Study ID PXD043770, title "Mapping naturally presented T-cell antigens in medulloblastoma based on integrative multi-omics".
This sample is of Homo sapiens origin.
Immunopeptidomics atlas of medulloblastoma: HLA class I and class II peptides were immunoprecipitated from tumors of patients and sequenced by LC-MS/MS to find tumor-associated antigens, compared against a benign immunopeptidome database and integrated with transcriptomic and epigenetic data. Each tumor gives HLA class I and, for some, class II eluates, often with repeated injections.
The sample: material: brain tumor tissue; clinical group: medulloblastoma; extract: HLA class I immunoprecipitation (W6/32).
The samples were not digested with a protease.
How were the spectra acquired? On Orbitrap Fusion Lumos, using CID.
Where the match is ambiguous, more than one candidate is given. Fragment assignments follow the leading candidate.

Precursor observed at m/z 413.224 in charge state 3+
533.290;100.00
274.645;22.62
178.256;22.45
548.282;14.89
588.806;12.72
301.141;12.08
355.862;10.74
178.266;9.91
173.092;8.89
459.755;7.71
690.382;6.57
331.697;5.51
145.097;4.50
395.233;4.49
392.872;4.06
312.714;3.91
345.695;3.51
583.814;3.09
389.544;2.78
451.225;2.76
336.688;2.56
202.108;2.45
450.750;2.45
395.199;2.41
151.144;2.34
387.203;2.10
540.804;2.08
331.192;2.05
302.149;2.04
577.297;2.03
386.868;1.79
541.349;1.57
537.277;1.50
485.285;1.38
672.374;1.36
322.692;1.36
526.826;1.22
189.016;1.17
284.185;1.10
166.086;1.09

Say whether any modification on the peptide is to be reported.
No, nothing to report.

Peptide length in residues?
Peptide length = 10 residues.

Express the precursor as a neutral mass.
Take the m/z, subtract 1.00728, multiply what remains by 3, and you get 1236.650 Da.

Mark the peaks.
533.29 y8++ | 274.65 y4++ | 548.28 y4+ | 355.86 y8+++ | 173.09 b2+ | 459.76 y7++ | 690.38 b6+ | 145.10 a2+ | 395.23 y6++ | 345.70 b6++ | 583.81 y9++ | 389.54 y9+++ | 451.23 y3+ | 336.69 b6-H2O++ | 450.75 y7-H2O++ | 302.15 b3-H2O+ | 577.30 b5+ | 672.37 b6-H2O+

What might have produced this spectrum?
{"ATFEKIPFER": "confident"}